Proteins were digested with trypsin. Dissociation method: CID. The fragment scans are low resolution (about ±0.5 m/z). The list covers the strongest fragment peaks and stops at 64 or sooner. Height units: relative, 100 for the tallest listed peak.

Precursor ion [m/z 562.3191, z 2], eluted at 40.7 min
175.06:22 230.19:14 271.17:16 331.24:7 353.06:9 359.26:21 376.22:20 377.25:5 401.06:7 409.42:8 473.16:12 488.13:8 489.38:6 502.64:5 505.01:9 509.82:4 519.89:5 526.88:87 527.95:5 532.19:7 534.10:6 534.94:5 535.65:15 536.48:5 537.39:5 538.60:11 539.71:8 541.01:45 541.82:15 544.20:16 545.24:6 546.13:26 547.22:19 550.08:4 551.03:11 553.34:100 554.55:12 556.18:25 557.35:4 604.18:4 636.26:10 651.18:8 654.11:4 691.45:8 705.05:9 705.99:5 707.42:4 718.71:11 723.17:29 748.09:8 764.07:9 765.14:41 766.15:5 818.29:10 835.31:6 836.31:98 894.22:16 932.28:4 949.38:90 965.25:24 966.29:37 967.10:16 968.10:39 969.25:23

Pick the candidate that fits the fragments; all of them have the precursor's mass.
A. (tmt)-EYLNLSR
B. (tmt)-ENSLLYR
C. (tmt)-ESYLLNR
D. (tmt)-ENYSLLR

D.

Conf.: confident, 99%
Interpreted peaks: 175.06: y1; 401.06: y3; 488.13: y4; 651.18: y5; 765.14: y6; 359.26: b1; 473.16: b2; 636.26: b3; 723.17: b4; 836.31: b5; 949.38: b6; 818.29: b5-H2O; 932.28: b6-NH3; 331.24: a1; 553.34: p-H2O²⁺; 766.15: y6 M+1